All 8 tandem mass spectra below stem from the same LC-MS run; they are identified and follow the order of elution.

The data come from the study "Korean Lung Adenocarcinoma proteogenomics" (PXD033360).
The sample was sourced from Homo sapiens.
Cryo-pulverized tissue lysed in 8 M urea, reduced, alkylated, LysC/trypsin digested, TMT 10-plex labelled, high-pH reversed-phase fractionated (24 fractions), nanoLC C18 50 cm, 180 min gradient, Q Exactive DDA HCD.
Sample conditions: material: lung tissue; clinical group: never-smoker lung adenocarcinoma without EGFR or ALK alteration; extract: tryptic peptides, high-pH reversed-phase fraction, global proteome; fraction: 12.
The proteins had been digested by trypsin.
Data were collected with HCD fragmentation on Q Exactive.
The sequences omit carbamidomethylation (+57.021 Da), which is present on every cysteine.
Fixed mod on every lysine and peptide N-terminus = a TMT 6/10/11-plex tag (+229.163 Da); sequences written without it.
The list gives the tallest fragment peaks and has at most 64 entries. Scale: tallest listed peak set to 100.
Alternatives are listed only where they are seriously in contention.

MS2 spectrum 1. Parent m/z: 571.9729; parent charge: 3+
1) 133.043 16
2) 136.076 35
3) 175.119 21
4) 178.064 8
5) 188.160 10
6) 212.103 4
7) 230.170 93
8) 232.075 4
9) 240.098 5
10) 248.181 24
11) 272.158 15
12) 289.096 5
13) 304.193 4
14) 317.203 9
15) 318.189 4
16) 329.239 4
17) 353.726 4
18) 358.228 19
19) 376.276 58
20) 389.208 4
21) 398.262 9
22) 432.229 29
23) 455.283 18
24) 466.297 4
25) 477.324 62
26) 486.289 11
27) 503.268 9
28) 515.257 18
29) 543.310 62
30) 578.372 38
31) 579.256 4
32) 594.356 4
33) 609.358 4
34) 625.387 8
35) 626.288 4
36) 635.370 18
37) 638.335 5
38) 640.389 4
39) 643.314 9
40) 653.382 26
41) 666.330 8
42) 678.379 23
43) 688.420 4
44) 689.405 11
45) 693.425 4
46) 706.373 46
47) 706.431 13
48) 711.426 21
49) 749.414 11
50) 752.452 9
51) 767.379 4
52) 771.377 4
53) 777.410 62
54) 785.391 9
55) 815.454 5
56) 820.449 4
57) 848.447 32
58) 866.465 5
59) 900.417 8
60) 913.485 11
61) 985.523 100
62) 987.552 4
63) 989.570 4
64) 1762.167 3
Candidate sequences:
1. QQGYAACQTTK, confident
Protein: Slit homolog 2 protein (SLIT2, O94813)
Taxon: Homo sapiens
Annotation: 133.043 -> Imm-C(cam) | 136.076 -> Imm-Y | 230.170 -> intact tag | 232.075 -> internal AC | 289.096 -> internal CQ | 358.228 -> b1 | 376.276 -> y1 | 477.324 -> y2 | 486.289 -> b2 | 543.310 -> b3 | 578.372 -> y3 | 678.379 -> a4 | 688.420 -> y4-H2O | 689.405 -> y4-NH3 | 706.373 -> b4 | 706.431 -> y4 | 749.414 -> a5 | 777.410 -> b5 | 820.449 -> a6 | 848.447 -> b6 | 866.465 -> y5

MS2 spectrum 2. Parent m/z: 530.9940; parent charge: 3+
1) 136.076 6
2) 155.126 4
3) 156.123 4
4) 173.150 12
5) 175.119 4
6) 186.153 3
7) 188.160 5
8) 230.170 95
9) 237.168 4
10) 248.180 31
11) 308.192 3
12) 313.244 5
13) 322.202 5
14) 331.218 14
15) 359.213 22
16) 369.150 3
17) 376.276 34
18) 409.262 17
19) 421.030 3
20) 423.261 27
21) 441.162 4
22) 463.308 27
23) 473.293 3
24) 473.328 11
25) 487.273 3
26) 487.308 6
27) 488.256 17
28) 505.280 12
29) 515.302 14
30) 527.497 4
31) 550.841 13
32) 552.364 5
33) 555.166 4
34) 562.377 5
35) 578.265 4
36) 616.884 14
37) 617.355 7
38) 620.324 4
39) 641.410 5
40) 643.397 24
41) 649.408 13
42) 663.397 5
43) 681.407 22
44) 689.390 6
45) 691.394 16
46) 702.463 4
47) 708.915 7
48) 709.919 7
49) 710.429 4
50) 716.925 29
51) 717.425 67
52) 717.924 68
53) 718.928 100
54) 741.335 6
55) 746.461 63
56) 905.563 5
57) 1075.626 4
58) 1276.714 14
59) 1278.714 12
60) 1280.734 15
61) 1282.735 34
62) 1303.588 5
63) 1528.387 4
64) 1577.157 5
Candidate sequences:
1. EEKPSVSK, confident
Protein: Band 4.1-like protein 2 (EPB41L2, O43491)
Taxon: Homo sapiens
Annotation: 230.170 -> intact tag | 331.218 -> a1 | 359.213 -> b1 | 376.276 -> y1 | 423.261 -> b3^2 | 463.308 -> y2 | 488.256 -> b2 | 515.302 -> b5^2 | 552.364 -> y6^2 | 562.377 -> y3 | 616.884 -> y7^2 | 649.408 -> y4 | 746.461 -> y5

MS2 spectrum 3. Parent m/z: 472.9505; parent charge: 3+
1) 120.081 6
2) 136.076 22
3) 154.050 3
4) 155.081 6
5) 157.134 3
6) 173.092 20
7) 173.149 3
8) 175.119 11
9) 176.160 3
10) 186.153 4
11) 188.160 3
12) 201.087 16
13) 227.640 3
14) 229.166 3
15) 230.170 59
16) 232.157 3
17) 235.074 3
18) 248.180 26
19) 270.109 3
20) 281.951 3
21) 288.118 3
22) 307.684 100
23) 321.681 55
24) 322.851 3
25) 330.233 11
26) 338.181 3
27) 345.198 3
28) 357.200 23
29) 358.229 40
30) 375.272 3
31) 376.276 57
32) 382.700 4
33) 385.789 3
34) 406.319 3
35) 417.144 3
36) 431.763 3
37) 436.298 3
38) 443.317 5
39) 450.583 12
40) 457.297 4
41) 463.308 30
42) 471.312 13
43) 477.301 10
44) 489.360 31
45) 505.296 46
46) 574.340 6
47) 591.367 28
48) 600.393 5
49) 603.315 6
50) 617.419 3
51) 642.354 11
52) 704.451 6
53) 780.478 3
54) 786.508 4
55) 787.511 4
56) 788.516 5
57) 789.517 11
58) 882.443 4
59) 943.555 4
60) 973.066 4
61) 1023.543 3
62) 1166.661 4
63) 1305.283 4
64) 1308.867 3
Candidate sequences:
1. QFHALQSK, confident
Protein: Neutrophil cytosol factor 4 (NCF4, Q15080)
Taxon: Homo sapiens
Annotation: 120.081 -> Imm-F | 230.170 -> intact tag | 232.157 -> y2^2 | 321.681 -> b3^2 | 330.233 -> a1 | 357.200 -> b4^2 | 358.229 -> b1 | 376.276 -> y1 | 463.308 -> y2 | 477.301 -> a2 | 505.296 -> b2 | 574.340 -> y3-NH3 | 591.367 -> y3 | 642.354 -> b3 | 704.451 -> y4

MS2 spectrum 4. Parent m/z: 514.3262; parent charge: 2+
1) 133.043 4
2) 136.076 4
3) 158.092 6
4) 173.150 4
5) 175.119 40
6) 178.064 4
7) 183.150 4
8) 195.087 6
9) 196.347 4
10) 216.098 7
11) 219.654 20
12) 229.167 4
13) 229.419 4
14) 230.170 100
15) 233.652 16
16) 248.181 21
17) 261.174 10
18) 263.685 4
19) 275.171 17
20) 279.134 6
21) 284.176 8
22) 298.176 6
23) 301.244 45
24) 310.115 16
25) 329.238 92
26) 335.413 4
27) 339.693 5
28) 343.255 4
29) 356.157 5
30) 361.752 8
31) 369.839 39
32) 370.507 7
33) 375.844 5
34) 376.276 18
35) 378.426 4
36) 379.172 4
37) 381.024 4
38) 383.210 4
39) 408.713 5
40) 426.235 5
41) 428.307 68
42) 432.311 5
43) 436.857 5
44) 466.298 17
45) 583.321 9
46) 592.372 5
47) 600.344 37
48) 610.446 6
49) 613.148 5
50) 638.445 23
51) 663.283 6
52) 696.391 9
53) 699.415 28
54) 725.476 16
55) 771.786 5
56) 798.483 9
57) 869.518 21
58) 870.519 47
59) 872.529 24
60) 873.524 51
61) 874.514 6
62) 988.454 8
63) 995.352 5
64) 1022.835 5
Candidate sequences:
1. VVPLSQR, probable
Protein: Serine-protein kinase ATM (ATM, Q13315)
Taxon: Homo sapiens
Annotation: 158.092 -> y1-NH3 | 175.119 -> y1 | 230.170 -> intact tag | 298.176 -> internal PLS | 301.244 -> a1 | 329.238 -> b1 | 426.235 -> internal PLSQ | 428.307 -> b2 | 583.321 -> y5-NH3 | 600.344 -> y5 | 610.446 -> a4 | 638.445 -> b4 | 699.415 -> y6 | 725.476 -> b5

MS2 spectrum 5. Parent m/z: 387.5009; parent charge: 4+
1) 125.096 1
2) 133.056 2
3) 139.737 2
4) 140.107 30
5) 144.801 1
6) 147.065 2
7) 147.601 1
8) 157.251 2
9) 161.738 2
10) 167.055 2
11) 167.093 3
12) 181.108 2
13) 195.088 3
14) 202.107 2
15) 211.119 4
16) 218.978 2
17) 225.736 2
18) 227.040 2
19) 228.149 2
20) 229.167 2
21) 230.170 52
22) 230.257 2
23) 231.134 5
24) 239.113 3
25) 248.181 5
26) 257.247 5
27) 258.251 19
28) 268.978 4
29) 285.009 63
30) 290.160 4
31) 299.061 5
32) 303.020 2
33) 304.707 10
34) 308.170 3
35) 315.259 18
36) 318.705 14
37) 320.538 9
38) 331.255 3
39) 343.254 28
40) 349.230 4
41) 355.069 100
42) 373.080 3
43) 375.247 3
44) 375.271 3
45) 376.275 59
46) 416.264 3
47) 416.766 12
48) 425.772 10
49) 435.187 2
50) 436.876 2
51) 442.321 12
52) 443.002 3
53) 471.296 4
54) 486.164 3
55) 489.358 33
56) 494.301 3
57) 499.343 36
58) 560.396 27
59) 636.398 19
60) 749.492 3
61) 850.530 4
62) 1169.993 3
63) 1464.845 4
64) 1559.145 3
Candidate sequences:
1. IVGHLTHALK, confident
Protein: Acetyl-CoA acetyltransferase, mitochondrial (ACAT1, P24752)
Taxon: Homo sapiens
Annotation: 167.093 -> internal GH-CO | 195.088 -> internal GH | 211.119 -> internal TH-CO | 230.170 -> intact tag | 239.113 -> internal TH | 308.170 -> internal GHL | 315.259 -> a1 | 318.705 -> b4^2 | 343.254 -> b1 | 349.230 -> y4^2 | 375.247 -> b5^2 | 376.275 -> y1 | 416.766 -> b6-H2O^2 | 425.772 -> b6^2 | 442.321 -> b2 | 489.358 -> y2 | 494.301 -> b7^2 | 499.343 -> b3 | 560.396 -> y3 | 636.398 -> b4 | 749.492 -> b5 | 850.530 -> b6

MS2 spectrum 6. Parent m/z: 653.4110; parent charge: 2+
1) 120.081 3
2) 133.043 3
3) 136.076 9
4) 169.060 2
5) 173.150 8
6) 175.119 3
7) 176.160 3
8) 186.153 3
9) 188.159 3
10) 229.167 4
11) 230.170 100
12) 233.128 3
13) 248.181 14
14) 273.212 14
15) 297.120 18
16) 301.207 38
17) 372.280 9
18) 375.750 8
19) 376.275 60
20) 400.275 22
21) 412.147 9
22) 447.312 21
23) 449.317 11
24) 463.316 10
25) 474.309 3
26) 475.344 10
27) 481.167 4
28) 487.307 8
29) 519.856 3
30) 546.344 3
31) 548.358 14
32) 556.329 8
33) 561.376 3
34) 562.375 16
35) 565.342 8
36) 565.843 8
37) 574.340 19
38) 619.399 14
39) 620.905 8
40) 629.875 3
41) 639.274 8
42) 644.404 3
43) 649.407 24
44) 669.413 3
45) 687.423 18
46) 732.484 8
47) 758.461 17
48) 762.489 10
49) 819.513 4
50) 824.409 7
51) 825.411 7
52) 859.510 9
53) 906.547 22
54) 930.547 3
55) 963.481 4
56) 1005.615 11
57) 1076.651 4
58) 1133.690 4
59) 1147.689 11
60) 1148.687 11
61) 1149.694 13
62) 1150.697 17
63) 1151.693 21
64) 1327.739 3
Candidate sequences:
1. AVSSLATAK, confident
Protein: Serine/threonine-protein kinase DCLK1 (DCLK1, O15075)
Taxon: Homo sapiens
Annotation: 230.170 -> intact tag | 273.212 -> a1 | 301.207 -> b1 | 372.280 -> a2 | 376.275 -> y1 | 400.275 -> b2 | 447.312 -> y2 | 487.307 -> b3 | 546.344 -> a4 | 548.358 -> y3 | 556.329 -> b4-H2O | 574.340 -> b4 | 619.399 -> y4 | 644.404 -> parent-H2O^2 | 669.413 -> b5-H2O | 687.423 -> b5 | 732.484 -> y5 | 758.461 -> b6 | 819.513 -> y6 | 859.510 -> b7 | 906.547 -> y7 | 930.547 -> b8 | 1005.615 -> y8

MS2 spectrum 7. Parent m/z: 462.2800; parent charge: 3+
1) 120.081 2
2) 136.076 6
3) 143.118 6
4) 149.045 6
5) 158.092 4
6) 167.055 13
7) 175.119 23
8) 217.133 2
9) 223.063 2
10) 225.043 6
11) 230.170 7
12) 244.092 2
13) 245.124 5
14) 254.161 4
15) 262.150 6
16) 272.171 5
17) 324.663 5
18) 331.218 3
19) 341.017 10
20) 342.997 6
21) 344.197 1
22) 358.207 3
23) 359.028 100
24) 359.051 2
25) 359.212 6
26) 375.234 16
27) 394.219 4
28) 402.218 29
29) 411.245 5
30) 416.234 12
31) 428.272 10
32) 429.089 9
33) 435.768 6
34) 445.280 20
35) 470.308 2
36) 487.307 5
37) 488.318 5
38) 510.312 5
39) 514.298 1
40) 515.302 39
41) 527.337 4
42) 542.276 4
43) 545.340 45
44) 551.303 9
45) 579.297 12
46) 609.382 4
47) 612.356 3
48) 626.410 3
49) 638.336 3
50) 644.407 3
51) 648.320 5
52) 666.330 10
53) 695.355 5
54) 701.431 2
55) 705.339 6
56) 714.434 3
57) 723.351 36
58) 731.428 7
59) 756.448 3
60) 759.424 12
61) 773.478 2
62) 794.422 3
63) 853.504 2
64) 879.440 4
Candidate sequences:
1. GDLPFVVPRR, confident
Protein: Myosin-9 (MYH9, P35579)
Taxon: Homo sapiens
Annotation: 120.081 -> Imm-F | 158.092 -> y1-NH3 | 175.119 -> y1 | 230.170 -> intact tag | 331.218 -> y2 | 344.197 -> internal PFV | 402.218 -> b2 | 411.245 -> y3-NH3 | 428.272 -> y3 | 435.768 -> y7^2 | 487.307 -> a3 | 510.312 -> y4-NH3 | 515.302 -> b3 | 527.337 -> y4 | 609.382 -> y5-NH3 | 612.356 -> b4 | 626.410 -> y5 | 731.428 -> a5 | 756.448 -> y6-NH3 | 759.424 -> b5 | 773.478 -> y6 | 853.504 -> y7-NH3

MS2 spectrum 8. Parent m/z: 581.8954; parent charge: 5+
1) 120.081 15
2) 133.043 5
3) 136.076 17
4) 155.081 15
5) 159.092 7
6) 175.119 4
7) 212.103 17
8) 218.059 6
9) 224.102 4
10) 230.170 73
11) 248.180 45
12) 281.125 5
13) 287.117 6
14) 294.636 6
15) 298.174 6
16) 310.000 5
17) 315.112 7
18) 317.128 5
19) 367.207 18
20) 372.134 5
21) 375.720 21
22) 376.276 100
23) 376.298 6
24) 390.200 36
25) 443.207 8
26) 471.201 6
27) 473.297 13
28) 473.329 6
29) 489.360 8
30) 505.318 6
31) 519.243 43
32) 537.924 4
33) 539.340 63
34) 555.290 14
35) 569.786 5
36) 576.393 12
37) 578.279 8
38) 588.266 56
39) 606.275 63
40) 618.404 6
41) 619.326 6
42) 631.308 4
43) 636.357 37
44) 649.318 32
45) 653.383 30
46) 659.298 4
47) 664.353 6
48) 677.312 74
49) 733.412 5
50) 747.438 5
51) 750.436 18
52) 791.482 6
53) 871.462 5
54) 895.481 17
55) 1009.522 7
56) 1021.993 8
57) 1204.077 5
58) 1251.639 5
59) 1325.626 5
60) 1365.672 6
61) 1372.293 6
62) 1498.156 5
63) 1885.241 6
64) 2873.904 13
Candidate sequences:
1. CESAPGCGVWQRPVIDNPNYK, probable
Protein: Calnexin (CANX, P27824)
Taxon: Homo sapiens
Annotation: 133.043 -> Imm-C(cam) | 136.076 -> Imm-Y | 155.081 -> internal PG | 159.092 -> Imm-W | 212.103 -> internal NP | 218.059 -> internal GC | 230.170 -> intact tag | 315.112 -> internal PGC | 317.128 -> internal CGV | 367.207 -> y4-NH3^2 | 372.134 -> internal PGCG | 375.720 -> y4^2 | 376.276 -> y1 | 390.200 -> b1 | 471.201 -> internal PGCGV | 519.243 -> b2 | 539.340 -> y2 | 578.279 -> a3 | 588.266 -> b3-H2O | 606.275 -> b3 | 636.357 -> y3-NH3 | 649.318 -> a4 | 653.383 -> y3 | 659.298 -> b4-H2O | 677.312 -> b4 | 733.412 -> y4-NH3 | 750.436 -> y4 | 871.462 -> y12-NH3^2